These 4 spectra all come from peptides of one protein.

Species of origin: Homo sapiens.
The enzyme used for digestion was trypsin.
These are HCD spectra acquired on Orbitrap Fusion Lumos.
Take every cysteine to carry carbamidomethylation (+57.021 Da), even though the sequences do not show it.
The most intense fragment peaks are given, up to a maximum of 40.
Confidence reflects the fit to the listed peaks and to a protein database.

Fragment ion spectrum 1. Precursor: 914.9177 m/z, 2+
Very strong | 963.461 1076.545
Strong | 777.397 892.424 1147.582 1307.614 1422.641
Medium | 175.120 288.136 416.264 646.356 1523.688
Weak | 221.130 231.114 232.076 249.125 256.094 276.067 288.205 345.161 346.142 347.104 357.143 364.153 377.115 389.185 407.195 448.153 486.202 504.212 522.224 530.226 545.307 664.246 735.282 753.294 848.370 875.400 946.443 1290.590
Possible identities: {"GTFTDCALAN[Deamidated]MTEQIR": 0.99}
Explained peaks: y1 (175.120), internal TF-CO (221.130), internal TF-H2O (231.114), internal CA (232.076), internal TF (249.125), internal DC (276.067), b3-H2O (288.136), y2 (288.205), internal CAL (345.161), internal FTD-H2O (346.142), internal DCA (347.104), internal FTD (364.153), internal TDC (377.115), b4-H2O (389.185), b4 (407.195), y3 (416.264), internal TDCA (448.153), b5-H2O (504.212), b5 (522.224), y4 (545.307), y5 (646.356), b6-H2O (664.246), b7-H2O (735.282), b7 (753.294), y6 (777.397), b8-H2O (848.370), y7-NH3 (875.400), y7 (892.424), y8-NH3 (946.443), y8 (963.461), y9 (1076.545), y10 (1147.582), y11-NH3 (1290.590), y11 (1307.614), y12 (1422.641), y13 (1523.688)

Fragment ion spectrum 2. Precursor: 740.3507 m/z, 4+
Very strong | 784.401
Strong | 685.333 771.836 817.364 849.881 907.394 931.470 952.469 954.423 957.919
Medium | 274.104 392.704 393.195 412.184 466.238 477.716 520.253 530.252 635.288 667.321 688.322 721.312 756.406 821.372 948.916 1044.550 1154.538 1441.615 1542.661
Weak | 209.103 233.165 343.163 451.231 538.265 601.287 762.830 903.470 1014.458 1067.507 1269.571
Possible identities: {"HAELSFVFLTDGVTGN[Deamidated]DSLHESAHSMR": 0.98}
Explained peaks: b2 (209.103), internal TDG (274.104), b7^2+ (392.704), y3 (393.195), b4 (451.231), b8^2+ (466.238), y8^2+ (477.716), b5-H2O (520.253), y4 (530.252), b5 (538.265), y5 (601.287), y11^2+ (635.288), b6-H2O (667.321), b6 (685.333), y6 (688.322), y13^2+ (721.312), a7 (756.406), y14-H2O^2+ (762.830), y14^2+ (771.836), b7 (784.401), y7 (817.364), y15^2+ (821.372), y16^2+ (849.881), a8 (903.470), y17^2+ (907.394), b8 (931.470), y18-H2O^2+ (948.916), y8 (954.423), y18^2+ (957.919), y19^2+ (1014.458), b9 (1044.550), y9 (1067.507), y10 (1154.538), y11 (1269.571), y13 (1441.615), y14 (1542.661)

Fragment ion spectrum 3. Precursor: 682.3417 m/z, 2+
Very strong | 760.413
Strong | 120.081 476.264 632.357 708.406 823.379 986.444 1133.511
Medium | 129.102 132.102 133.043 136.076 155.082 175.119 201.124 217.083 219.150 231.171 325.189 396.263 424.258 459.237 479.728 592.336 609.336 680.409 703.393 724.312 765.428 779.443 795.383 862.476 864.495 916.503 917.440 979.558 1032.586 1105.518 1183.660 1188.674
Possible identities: {"TDCPIHVYFVL": 0.99}
Explained peaks: imm F (120.081), y1 (132.102), imm C(cam) (133.043), imm Y (136.076), b2 (217.083), y2 (231.171), b6 (724.312), a7 (795.383), b7 (823.379), b8 (986.444), a9 (1105.518), b9 (1133.511)

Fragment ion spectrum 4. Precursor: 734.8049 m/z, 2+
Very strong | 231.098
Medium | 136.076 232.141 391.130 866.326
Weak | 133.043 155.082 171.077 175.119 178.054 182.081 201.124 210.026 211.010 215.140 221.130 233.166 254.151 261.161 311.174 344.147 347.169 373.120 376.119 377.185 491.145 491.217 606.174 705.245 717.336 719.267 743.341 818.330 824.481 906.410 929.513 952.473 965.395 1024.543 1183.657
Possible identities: {"FIDDMEDVLCPD": 0.99}
Explained peaks: imm C(cam) (133.043), y2 (231.098), a2 (233.166), b2 (261.161), internal IDD (344.147), y3-H2O (373.120), internal DME (376.119), y3 (391.130), internal DDME (491.145), b4 (491.217), b7 (866.326), b8 (965.395)

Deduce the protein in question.
Collagen alpha-2(VI) chain (COL6A2, P12110).

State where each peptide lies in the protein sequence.
TDCPIHVYFVL (41-51), GTFTDCALANMTEQIR (131-146), FIDDMEDVLCPD (797-808), HAELSFVFLTDGVTGNDSLHESAHSMR (939-965).

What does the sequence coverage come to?
66 of the 1019 residues, or 6%.